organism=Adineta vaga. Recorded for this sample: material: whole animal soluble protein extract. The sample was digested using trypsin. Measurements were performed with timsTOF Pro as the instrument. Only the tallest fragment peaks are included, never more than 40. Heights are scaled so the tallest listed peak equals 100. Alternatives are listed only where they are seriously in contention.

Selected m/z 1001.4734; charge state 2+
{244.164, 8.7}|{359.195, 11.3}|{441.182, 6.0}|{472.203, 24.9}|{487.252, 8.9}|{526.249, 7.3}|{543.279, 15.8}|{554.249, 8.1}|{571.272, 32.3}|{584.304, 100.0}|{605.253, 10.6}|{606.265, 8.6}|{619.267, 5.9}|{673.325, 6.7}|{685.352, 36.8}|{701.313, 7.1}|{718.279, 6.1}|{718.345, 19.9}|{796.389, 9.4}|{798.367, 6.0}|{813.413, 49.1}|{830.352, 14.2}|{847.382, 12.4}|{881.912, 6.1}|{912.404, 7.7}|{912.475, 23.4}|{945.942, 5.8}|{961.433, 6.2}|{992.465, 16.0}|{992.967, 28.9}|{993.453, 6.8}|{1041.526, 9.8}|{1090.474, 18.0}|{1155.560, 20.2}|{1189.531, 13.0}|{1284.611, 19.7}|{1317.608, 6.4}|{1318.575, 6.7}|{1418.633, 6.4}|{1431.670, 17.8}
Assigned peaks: 244.164 [y2], 359.195 [y3], 487.252 [y5], 584.304 [y6], 685.352 [y7], 813.413 [y8], 912.475 [y9], 1041.526 [y10], 1155.560 [y11], 1284.611 [y12], 1431.670 [y13], 472.203 [b4], 571.272 [b5], 718.345 [b6], 847.382 [b7], 961.433 [b8], 1090.474 [b9], 1189.531 [b10], 1317.608 [b11], 1418.633 [b12], 796.389 [y8-NH3], 554.249 [b5-NH3], 701.313 [b6-NH3], 830.352 [b7-NH3], 543.279 [a5], 992.465 [p-H2O^2], 992.967 [p-NH3^2]
Rank 1: IENDVFENEVQTPGADPK 99%
PTMs: none
Precursor mass error: -0.2 ppm
Bond coverage: 12 of 17
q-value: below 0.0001
Residues the ladder does not order: I1-D4, G14-A15, P17-K18